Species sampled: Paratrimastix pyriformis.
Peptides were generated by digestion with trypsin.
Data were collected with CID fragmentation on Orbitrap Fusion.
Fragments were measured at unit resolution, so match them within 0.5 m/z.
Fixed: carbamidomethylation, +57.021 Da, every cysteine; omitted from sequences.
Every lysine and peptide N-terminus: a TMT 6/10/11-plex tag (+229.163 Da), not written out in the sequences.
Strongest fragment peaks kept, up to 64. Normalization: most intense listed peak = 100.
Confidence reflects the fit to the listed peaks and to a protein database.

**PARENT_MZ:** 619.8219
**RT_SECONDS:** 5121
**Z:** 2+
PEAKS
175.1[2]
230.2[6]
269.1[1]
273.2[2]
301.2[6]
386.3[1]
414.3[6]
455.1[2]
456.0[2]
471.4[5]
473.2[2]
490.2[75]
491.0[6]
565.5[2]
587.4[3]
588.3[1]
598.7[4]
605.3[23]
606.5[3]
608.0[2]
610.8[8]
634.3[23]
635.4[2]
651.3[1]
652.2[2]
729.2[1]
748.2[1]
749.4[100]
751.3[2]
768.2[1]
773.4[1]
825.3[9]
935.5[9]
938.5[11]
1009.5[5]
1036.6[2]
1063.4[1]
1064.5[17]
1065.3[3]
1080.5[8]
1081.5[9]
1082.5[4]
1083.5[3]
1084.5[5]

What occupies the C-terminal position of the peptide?
R (arginine).

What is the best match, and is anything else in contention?
ALGYDWER
Certainty: 99%
Not ruled out: none

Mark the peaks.
b_5 749.4
y_3 490.2
b_4 634.3
y_4 605.3
b_7 1064.5
y_7 938.5
b_6 935.5
y_6 825.3
prec-H2O++ 610.8
b_1 301.2
y_3 13C 491.0
b_2 414.3
b_3 471.4
y_4-H2O 587.4
y_3-NH3 473.2
a_1 273.2
b_4 13C 635.4
y_1 175.1